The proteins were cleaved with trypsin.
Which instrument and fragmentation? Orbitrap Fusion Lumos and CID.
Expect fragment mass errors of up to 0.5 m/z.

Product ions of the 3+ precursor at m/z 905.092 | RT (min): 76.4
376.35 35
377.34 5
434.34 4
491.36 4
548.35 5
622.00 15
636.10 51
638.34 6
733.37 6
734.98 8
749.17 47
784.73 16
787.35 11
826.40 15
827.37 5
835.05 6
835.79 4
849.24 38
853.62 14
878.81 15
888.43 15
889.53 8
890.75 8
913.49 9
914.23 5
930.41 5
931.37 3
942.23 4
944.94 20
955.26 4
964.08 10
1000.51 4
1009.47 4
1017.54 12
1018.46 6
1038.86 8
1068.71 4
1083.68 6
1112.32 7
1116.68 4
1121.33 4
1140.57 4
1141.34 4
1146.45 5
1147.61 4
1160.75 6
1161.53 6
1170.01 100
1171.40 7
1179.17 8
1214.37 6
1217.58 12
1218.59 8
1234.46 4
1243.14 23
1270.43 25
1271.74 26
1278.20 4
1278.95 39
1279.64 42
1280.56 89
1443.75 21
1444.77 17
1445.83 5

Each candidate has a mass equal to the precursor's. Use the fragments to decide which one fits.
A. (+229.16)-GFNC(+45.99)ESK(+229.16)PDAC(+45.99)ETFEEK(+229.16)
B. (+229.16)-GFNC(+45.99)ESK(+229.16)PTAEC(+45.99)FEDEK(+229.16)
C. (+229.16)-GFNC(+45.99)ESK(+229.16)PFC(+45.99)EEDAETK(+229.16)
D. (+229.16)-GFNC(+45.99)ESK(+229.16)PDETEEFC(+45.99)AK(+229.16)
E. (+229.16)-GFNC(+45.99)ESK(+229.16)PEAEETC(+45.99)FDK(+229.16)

E, sequence (+229.16)-GFNC(+45.99)ESK(+229.16)PEAEETC(+45.99)FDK(+229.16).

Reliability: 99%
Annotation:
mz,ion
376.35,y1+
377.34,y1+ isotope
434.34,b2+
491.36,y2+
548.35,b3+
636.10,b7++
638.34,y3+
749.17,b9++
784.73,b10++
787.35,y4+
826.40,b5+
827.37,b5+ isotope
849.24,b11++
888.43,y5+
889.53,y5+ isotope
913.49,b6+ or b12++
944.94,y12++
964.08,b13++
1017.54,y6+
1018.46,y6+ isotope
1038.86,b14++
1083.68,y14++
1140.57,y15++
1146.45,y7+
1147.61,y7+ isotope
1214.37,y16++
1217.58,y8+
1218.59,y8+ isotope
1443.75,y10+
1444.77,y10+ isotope